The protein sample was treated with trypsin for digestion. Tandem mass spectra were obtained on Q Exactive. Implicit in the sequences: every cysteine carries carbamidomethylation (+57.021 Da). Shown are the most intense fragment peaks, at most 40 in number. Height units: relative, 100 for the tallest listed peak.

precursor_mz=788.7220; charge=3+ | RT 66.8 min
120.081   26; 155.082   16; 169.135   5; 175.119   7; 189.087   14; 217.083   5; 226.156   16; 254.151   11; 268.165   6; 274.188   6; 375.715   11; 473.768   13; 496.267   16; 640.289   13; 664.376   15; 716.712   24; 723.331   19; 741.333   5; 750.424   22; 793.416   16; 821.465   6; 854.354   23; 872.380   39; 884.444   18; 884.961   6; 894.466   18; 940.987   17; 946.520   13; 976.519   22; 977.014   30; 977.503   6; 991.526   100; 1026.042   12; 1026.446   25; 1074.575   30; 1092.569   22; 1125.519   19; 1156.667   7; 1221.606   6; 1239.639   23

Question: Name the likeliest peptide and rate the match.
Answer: AGSHGMVTMPGVFTPTEAFSAIR
Conf.: near certain

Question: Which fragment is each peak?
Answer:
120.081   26 [imm F]; 155.082   16 [PG internal]; 169.135   5 [?]; 175.119   7 [y1]; 189.087   14 [?]; 217.083   5 [?]; 226.156   16 [?]; 254.151   11 [PGV internal]; 268.165   6 [?]; 274.188   6 [?]; 375.715   11 [?]; 473.768   13 [?]; 496.267   16 [y9^2]; 640.289   13 [b7]; 664.376   15 [y6]; 716.712   24 [?]; 723.331   19 [b8-H2O]; 741.333   5 [b8]; 750.424   22 [?]; 793.416   16 [y7]; 821.465   6 [?]; 854.354   23 [b9-H2O]; 872.380   39 [b9]; 884.444   18 [?]; 884.961   6 [?]; 894.466   18 [y8]; 940.987   17 [?]; 946.520   13 [?]; 976.519   22 [?]; 977.014   30 [?]; 977.503   6 [?]; 991.526   100 [y9]; 1026.042   12 [?]; 1026.446   25 [b11]; 1074.575   30 [y10-H2O]; 1092.569   22 [y10]; 1125.519   19 [b12]; 1156.667   7 [?]; 1221.606   6 [y11-H2O]; 1239.639   23 [y11]